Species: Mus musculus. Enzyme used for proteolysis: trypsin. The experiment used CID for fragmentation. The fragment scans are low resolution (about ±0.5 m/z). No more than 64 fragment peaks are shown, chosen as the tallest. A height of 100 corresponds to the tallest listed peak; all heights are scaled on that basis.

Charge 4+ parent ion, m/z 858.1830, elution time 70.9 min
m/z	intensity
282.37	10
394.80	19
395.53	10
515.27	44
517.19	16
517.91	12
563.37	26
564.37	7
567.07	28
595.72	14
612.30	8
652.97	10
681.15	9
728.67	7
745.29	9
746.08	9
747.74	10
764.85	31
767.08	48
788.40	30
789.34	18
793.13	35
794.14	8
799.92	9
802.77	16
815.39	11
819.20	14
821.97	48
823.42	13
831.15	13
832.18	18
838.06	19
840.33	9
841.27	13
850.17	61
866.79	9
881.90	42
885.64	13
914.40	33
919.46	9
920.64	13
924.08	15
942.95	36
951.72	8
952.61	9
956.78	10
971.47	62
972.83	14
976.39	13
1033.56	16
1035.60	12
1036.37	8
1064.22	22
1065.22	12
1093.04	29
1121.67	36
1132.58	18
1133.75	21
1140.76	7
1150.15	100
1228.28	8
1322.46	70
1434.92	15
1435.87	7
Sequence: [TMT6plex]-VGEPPPLGGVGGGGEGGGAGGGPGDREGGAPQPPPPR
Reliability: almost certain
Monoisotopic mass: 3428.7024 Da
Bond coverage: 15 of 36
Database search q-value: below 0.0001
Protein match: Microtubule cross-linking factor 3 (Mtcl3, Q6NZL0)
Protein positions: 157-193
Species: Mus musculus
Measured neutral mass: 3428.703 Da
Order not shown by the fragments: V1-E3, P5-L7, E15-G18, G22-A30, P31-Q32, P33-R37
What each peak is: 282.37 (y5++); 515.27 (b3); 563.37 (y5); 564.37 (y5 isotope); 567.07 (y18+++ or b10++); 612.30 (b4); 728.67 (y25+++); 747.74 (y26+++); 767.08 (y27+++); 788.40 (y7); 789.34 (y7 isotope); 793.13 (y16++); 799.92 (y28+++); 831.15 (b18++); 838.06 (y30+++); 850.17 (y18++); 866.79 (b19++); 885.64 (y19++); 914.40 (y20++ or b21-H2O++); 919.46 (b7); 942.95 (y21++ or b22-H2O++); 972.83 (y34+++); 976.39 (b8); 1033.56 (b9); 1035.60 (y23++); 1064.22 (y24++); 1132.58 (b10); 1140.76 (y27-H2O++)